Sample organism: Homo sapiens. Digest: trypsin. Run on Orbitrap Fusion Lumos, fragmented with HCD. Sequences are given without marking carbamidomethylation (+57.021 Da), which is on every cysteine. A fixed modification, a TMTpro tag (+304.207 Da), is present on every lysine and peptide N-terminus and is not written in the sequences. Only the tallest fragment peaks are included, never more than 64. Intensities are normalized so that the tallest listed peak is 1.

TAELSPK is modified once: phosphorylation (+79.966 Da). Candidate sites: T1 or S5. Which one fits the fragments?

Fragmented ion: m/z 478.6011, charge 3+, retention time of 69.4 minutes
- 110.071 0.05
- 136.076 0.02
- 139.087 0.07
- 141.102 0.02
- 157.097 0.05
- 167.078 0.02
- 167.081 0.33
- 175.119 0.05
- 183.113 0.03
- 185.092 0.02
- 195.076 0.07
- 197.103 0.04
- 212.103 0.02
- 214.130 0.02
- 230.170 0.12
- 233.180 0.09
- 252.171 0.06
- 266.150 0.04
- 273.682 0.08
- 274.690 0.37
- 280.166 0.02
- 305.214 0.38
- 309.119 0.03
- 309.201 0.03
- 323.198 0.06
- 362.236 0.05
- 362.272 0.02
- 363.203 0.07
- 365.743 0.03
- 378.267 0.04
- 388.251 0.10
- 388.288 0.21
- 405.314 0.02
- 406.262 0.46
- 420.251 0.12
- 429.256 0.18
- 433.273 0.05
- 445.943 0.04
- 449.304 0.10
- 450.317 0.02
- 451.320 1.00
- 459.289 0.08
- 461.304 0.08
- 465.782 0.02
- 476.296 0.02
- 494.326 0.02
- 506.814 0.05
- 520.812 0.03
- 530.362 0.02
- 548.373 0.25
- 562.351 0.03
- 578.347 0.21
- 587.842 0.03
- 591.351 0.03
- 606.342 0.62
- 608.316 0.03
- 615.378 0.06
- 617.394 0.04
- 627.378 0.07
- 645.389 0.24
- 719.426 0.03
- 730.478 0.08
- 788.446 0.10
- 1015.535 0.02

b1 at 406.262, b3 at 606.342 and b4 at 719.426 will fit S5 but will not fit T1. It sits on S5: TAELS[Phospho]PK.

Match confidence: 99%
What each peak is: 274.690: y2 2+ | 305.214: whole tag | 309.201: y3-H3PO4 2+ | 365.743: y4-H3PO4 2+ | 378.267: a1 | 406.262: b1 | 445.943: prec-H3PO4 3+ | 449.304: a2 | 451.320: y1 | 459.289: b2-H2O | 465.782: y6-H3PO4 2+ | 530.362: y2-H2O | 548.373: y2 | 578.347: a3 | 606.342: b3 | 617.394: y3-H3PO4 | 719.426: b4 | 730.478: y4-H3PO4 | 788.446: b5-H3PO4